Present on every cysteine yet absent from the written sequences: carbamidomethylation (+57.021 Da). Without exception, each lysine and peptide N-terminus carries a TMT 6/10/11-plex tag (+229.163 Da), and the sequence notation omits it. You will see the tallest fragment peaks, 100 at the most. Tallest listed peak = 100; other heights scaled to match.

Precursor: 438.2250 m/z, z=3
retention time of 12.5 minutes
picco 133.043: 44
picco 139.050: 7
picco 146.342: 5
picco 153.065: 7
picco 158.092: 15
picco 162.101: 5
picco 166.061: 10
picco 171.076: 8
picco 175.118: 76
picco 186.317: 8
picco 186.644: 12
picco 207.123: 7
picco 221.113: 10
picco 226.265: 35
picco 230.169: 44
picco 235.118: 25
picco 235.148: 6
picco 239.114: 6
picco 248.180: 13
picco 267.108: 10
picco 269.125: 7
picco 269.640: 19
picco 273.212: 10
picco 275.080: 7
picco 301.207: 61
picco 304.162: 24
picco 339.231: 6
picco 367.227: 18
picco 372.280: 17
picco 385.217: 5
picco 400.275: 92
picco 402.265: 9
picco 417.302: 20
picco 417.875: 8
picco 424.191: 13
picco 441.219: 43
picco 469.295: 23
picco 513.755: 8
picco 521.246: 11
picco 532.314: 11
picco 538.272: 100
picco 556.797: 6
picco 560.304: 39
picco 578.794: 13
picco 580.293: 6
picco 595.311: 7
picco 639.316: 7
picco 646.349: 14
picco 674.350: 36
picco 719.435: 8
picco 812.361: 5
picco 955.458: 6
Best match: AVCNTPHER (secure, 99%)
Molecular formula: C51[13C]4H90N17[15N]O17S
Precursor error: -1.9 ppm
Intensity explained: 73%
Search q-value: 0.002
Neutral mass: 1311.653 Da
Termini: one end was not made by the enzyme
Residues the ladder does not order: none
Matched peaks:
133.043: imm. C(cam)
158.092: y1-NH3
175.118: y1
207.123: int(PH-CO)
221.113: y3²⁺
230.169: tag ion
235.118: int(PH)
239.114: int(HE-CO)
267.108: int(HE)
269.640: y4²⁺
273.212: a1
275.080: int(CN)
301.207: b1
304.162: y2
372.280: a2
400.275: b2
424.191: y3-NH3
441.219: y3
521.246: y4-NH3
532.314: a3
538.272: y4
560.304: b3
639.316: y5
646.349: a4
674.350: b4

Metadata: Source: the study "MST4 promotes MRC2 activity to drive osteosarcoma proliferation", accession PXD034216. Sample origin: Homo sapiens. The sample: strain: SaOS-2; material: osteosarcoma cells; tmt mix: MST4 overexpression and empty vector control, three replicates each. The peptides come from proteins digested with trypsin. Spectra were acquired by HCD fragmentation; the instrument was Orbitrap Fusion.